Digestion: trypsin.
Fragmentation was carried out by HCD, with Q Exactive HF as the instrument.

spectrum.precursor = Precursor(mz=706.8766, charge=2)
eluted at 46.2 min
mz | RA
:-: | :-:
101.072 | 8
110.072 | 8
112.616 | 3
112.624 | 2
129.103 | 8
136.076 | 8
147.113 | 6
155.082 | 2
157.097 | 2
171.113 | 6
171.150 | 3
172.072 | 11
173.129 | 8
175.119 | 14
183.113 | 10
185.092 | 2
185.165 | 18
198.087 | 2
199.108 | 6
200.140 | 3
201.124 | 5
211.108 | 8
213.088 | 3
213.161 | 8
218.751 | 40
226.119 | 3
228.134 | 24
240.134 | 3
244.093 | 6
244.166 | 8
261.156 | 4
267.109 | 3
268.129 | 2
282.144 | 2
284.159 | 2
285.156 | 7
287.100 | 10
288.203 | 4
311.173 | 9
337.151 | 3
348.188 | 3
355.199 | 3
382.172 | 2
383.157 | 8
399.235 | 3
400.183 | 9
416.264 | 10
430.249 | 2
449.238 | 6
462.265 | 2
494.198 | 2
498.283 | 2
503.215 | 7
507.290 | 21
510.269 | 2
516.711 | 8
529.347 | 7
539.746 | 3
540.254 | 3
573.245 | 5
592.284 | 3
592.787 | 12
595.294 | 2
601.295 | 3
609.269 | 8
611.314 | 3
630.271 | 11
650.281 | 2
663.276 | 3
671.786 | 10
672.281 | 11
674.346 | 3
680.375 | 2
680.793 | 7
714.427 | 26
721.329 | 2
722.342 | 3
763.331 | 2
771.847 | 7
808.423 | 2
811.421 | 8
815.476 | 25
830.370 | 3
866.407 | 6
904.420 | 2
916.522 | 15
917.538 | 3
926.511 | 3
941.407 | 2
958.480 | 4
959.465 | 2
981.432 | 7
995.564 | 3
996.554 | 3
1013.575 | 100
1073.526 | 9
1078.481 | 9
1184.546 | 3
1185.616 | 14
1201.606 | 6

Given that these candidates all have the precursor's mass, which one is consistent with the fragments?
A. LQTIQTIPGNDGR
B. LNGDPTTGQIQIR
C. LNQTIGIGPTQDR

B

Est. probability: 99%
Matched peaks:
175.12 y1
288.20 y2
416.26 y3
529.35 y4
714.43 y6
815.48 y7
916.52 y8
1013.58 y9
507.29 y9^2+
1185.62 y11
228.13 b2
285.16 b3
400.18 b4
399.24 y3-17
995.56 y9-18
996.55 y9-17
498.28 y9-18^2+
211.11 b2-17
268.13 b3-17
382.17 b4-18
383.16 b4-17
866.41 b9-18
200.14 a2
171.11 int(PT-28)
172.07 int(NG)
185.09 int(DP-28)
199.11 int(PT)
213.09 int(DP)
287.10 int(NGD)
101.07 Q immonium